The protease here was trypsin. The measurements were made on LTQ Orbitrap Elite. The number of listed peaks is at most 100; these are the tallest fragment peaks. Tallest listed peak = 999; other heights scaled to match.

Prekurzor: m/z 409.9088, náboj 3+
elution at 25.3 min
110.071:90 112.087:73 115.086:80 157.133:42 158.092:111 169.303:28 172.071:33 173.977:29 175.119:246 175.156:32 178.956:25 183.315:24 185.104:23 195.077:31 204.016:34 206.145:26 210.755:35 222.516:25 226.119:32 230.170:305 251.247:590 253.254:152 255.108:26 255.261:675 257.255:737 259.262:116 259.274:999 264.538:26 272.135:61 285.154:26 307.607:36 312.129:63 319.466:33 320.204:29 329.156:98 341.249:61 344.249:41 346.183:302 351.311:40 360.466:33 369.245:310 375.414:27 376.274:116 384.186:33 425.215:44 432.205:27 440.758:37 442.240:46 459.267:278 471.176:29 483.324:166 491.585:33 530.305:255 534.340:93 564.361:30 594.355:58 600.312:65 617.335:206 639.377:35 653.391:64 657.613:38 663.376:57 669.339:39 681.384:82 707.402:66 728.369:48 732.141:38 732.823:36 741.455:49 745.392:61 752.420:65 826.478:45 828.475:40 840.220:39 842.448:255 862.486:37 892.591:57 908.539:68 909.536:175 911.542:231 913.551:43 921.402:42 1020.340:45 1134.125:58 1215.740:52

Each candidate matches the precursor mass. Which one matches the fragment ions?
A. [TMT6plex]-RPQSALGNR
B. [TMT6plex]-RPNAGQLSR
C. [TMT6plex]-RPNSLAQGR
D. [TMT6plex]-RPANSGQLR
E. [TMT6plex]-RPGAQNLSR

Option A.

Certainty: firm, 99%
Explained peaks:
y1	175.119
y3	346.183
y4	459.267
y5	530.305
y6	617.335
y7	745.392
y8	842.448
b2	483.324
y1-NH3	158.092
y2-NH3	272.135
y3-NH3	329.156
y4-NH3	442.240
y6-NH3	600.312
y7-NH3	728.369
b3-NH3	594.355
b4-NH3	681.384
b5-NH3	752.420
int. LGN	285.154
int. PQSA	384.186
imm R-NH3	112.087
intact tag	230.170